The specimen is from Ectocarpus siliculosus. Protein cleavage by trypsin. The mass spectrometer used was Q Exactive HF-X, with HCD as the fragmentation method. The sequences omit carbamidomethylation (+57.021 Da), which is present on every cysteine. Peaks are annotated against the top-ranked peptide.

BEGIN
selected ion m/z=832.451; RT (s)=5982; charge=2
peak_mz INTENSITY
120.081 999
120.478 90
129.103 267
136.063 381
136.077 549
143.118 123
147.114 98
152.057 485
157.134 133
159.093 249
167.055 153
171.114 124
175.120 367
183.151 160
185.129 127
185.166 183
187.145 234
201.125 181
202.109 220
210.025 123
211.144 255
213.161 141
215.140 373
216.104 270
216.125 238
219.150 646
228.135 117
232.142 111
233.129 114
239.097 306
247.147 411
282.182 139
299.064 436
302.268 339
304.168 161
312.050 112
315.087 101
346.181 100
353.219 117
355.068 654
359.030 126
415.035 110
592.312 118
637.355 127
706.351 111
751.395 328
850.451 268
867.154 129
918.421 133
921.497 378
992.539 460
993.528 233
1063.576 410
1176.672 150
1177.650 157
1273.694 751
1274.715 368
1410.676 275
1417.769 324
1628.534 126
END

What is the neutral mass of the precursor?
With 1.00728 as the proton mass, (m/z − 1.00728) × 2 = 1662.887 Da.

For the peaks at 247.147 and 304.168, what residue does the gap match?
Gap: 57.021 | Match: glycine (G) | Residue mass: 57.021

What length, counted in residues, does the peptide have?
The peptide is 16 residues long.

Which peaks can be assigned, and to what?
{"175.12": "y1+ +R", "232.14": "y2+ +G", "751.40": "y6+", "921.50": "y8+ +AV", "992.54": "y9+ +A", "1063.58": "y10+ +A", "1176.67": "y11+ +L", "637.36": "y12++ +P", "1417.77": "y14+ +GS", "247.15": "b2+ +FV", "304.17": "b3+ +G", "219.15": "a2+", "143.12": "int AV-CO", "157.13": "int LA-CO", "171.11": "int AV", "183.15": "int PL-CO", "185.13": "int LA", "211.14": "int PL", "228.14": "int AVG", "282.18": "int PLA", "353.22": "int PLAA", "120.08": "immonium F", "136.08": "immonium Y", "159.09": "immonium W"}

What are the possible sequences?
FVGSPLAAAVGYLWGR 0.99

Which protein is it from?
Heat shock protein 70 (Hsp, D8LCN8), residues 311 to 326.